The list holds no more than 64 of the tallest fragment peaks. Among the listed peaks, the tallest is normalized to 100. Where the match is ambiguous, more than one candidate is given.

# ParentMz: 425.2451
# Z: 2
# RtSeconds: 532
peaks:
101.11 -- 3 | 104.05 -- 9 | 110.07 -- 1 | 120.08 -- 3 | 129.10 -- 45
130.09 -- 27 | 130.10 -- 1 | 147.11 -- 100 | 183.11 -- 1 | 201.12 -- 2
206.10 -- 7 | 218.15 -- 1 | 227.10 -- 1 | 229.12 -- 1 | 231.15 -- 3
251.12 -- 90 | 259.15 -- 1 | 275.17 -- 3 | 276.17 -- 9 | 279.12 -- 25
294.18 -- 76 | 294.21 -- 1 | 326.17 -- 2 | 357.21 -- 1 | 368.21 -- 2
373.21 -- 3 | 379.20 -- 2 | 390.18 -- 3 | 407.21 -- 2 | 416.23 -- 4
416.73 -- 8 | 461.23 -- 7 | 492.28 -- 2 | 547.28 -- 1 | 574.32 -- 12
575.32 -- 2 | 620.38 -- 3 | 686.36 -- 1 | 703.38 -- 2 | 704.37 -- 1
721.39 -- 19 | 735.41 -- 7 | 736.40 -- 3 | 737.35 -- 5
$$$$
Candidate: KFIGEGAK
Est. probability: 99%
Modifications: none
Molecular formula: C39H64N10O11
Calculated monoisotopic mass: 848.4756 Da
Precursor error: +0.1 ppm
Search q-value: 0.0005
Precursor neutral mass: 848.476 Da
Order not fixed by the main ion series: G4-E5
Ions assigned: 147.11 is y1; 218.15 is y2; 275.17 is y3; 461.23 is y5; 574.32 is y6; 721.39 is y7; 276.17 is b2; 575.32 is b5; 703.38 is b7; 129.10 is y1-H2O; 130.09 is y1-NH3; 201.12 is y2-NH3; 704.37 is y7-NH3; 259.15 is b2-NH3; 686.36 is b7-NH3; 101.11 is a1; 416.23 is prec-H2O^2; 416.73 is prec-NH3^2; 120.08 is imm. F

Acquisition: Organisms in this study: Nitratidesulfovibrio vulgaris str. Hildenborough and Methanococcus maripaludis S2. The sample: treatment: monoculture; material: whole cells; medium: CCMA medium, anaerobic, 37 °C; time: stationary phase. The proteins were cleaved with trypsin. The spectra come from Orbitrap Exploris 480, and fragmentation was by HCD.